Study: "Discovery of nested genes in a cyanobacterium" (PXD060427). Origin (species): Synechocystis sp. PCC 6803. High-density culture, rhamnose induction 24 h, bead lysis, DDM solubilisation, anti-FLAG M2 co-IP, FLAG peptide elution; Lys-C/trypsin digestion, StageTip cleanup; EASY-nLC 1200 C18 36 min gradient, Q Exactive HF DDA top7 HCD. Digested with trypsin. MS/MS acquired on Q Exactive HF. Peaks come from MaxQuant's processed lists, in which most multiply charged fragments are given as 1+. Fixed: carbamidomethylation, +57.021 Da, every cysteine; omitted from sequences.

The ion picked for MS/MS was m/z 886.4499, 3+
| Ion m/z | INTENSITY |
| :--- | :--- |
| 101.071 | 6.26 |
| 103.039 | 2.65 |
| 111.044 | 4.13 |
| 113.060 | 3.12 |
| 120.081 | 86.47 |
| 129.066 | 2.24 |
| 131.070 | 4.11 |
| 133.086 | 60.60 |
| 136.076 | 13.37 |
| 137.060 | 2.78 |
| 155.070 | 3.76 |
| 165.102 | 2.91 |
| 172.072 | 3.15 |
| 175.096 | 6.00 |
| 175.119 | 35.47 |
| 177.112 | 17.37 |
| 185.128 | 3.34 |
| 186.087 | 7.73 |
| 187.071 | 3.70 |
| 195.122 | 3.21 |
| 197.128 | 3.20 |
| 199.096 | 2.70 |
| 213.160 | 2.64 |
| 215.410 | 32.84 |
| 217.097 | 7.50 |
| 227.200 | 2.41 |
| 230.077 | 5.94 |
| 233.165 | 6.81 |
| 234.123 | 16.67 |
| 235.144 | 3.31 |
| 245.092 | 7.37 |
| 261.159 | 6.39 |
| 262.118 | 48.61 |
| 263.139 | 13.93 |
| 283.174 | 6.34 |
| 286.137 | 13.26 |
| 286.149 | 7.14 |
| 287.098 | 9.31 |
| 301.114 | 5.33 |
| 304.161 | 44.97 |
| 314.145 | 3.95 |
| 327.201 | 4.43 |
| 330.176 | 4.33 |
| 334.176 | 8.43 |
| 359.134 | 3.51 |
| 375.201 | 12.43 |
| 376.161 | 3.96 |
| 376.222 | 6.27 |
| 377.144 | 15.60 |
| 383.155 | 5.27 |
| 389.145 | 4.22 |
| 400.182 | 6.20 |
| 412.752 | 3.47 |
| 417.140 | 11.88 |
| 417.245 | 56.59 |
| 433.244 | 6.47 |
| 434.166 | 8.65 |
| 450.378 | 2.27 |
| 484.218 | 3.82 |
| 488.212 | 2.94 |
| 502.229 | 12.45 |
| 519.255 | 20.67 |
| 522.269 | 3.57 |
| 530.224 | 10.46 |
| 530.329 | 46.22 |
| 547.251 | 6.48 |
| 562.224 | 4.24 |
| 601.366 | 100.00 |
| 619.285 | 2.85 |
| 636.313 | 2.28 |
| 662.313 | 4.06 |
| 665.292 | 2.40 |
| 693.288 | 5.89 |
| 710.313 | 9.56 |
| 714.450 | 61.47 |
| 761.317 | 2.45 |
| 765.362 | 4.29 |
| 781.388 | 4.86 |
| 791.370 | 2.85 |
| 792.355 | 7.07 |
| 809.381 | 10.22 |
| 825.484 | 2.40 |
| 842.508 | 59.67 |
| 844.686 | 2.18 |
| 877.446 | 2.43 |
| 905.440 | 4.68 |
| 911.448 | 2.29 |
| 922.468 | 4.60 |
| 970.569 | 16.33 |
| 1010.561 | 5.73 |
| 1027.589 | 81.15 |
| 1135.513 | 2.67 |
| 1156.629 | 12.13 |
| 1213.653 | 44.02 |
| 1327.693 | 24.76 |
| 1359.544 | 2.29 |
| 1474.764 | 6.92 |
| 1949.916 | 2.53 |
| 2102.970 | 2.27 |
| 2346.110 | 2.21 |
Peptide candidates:
1. FNDGIYVLFNFNGEGQQIALIER [99%]
Modified residues: none; Mass error: -0.3 ppm; Explained intensity: 81%; Cleavages seen: 20 of 22; From protein: Small ribosomal subunit protein bS6 (rpsF, P73636); Taxon: Synechocystis sp.; Measured neutral mass: 2656.328 Da
Annotation: y1 = 175.119 | y2 = 304.161 | y3 = 417.245 | y4 = 530.329 | y5 = 601.366 | y6 = 714.450 | y7 = 842.508 | y8 = 970.569 | y9 = 1027.589 | y10 = 1156.629 | y11 = 1213.653 | y12 = 1327.693 | y13 = 1474.764 | b2 = 262.118 | b3 = 377.144 | b4 = 434.166 | b5 = 547.251 | b6 = 710.313 | b7 = 809.381 | b8 = 922.468 | y2-H2O = 286.149 | y7-NH3 = 825.484 | y7-H2O^2 = 412.752 | y9-NH3 = 1010.561 | b2-NH3 = 245.092 | b3-H2O = 359.134 | b4-NH3 = 417.140 | b5-NH3 = 530.224 | b6-NH3 = 693.288 | b7-H2O = 791.370 | b7-NH3 = 792.355 | b8-NH3 = 905.440 | a2 = 234.123 | a5 = 519.255 | a7 = 781.388 | internal NG = 172.072 | internal IA = 185.128 | internal GQ = 186.087 | internal GE = 187.071 | internal VL = 213.160 | internal ND = 230.077 | internal LF-CO = 233.165 | internal YV-CO = 235.144 | internal LF = 261.159 | internal YV = 263.139 | internal DGI = 286.137 | internal NDG = 287.098 | internal NGE = 301.114 | internal GQQ = 314.145 | internal GIY = 334.176 | internal LFN = 375.201 | internal NFN = 376.161 | internal IYV = 376.222 | internal NDGI = 400.182 | internal GIYV = 433.244 | internal LFNF = 522.269 | imm(Q) = 101.071 | imm(F) = 120.081 | imm(Y) = 136.076